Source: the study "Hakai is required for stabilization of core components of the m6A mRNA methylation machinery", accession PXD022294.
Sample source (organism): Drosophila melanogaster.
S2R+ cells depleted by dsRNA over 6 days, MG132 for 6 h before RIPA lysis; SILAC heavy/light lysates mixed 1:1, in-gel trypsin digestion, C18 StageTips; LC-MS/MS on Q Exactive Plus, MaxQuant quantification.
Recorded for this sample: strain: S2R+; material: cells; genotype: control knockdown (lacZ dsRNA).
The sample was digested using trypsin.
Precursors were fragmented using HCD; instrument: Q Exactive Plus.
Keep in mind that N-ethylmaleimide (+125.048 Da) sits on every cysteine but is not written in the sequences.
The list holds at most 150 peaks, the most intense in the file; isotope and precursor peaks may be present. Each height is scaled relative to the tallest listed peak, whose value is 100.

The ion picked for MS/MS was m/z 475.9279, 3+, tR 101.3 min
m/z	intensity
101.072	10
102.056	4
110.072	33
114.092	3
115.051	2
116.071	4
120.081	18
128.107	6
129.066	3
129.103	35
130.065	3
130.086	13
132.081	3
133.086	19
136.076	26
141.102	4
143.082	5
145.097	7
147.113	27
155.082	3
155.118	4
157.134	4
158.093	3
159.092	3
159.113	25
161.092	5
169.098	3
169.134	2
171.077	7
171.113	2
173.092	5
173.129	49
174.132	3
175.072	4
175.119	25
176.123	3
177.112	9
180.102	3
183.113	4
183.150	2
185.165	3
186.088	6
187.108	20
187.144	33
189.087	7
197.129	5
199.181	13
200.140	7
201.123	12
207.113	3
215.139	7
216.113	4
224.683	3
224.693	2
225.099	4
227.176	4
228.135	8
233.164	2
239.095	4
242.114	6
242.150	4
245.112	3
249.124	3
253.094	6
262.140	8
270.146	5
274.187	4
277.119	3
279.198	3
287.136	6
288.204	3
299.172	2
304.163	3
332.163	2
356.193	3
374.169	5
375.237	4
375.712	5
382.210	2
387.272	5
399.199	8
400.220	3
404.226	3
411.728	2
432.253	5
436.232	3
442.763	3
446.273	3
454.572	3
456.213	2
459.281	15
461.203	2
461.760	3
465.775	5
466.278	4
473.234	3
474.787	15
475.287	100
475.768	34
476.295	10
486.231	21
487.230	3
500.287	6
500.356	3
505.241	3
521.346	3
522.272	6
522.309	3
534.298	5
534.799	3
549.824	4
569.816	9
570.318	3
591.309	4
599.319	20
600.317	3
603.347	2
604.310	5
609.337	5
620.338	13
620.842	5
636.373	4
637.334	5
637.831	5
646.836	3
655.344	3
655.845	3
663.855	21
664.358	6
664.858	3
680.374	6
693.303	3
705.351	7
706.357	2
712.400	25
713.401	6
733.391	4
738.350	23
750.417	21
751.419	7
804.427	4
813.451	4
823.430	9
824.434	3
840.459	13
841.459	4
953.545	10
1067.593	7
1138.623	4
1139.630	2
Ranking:
1. VSTANLQLLSHDK | 99%
Modifications: none
Chemical formula: C61H104N18O21
Calculated monoisotopic mass: 1424.7623 Da
Error: -0.3 ppm
Share of listed intensity explained: 35%
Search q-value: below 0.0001
From protein: Uncharacterized protein DmX (Rbcn-3A, Q24593)
Location: 1578-1590
Peak annotations: y1 147.113, y2 262.140, y3 399.199, y4 486.231, y5 599.319, y6 712.400, y7 840.459, y8 953.545, y9 1067.593, y9++ 534.298, y10 1138.623, y10++ 569.816, y11++ 620.338, y12++ 663.855, b2 187.108, b5 473.234, y1-H2O 129.103, y1-NH3 130.086, y2-NH3 245.112, y7-NH3 823.430, y7-H2O++ 411.728, y12-NH3++ 655.344, b2-H2O 169.098, b3-H2O 270.146, b5-NH3 456.213, a2 159.113, int TAN 287.136, int ANL 299.172, int NLQ 356.193, int STAN 374.169, int TANL 400.220, immonium Q 101.072, immonium H 110.072, y4 isotope 487.230, y9++ isotope 534.799, y10++ isotope 570.318, y5 isotope 600.317, y11++ isotope 620.842, y12-NH3++ isotope 655.845, y12++ isotope 664.358, y12++ 2nd isotope 664.858, y6 isotope 713.401, y7-NH3 isotope 824.434, y7 isotope 841.459, y10 isotope 1139.630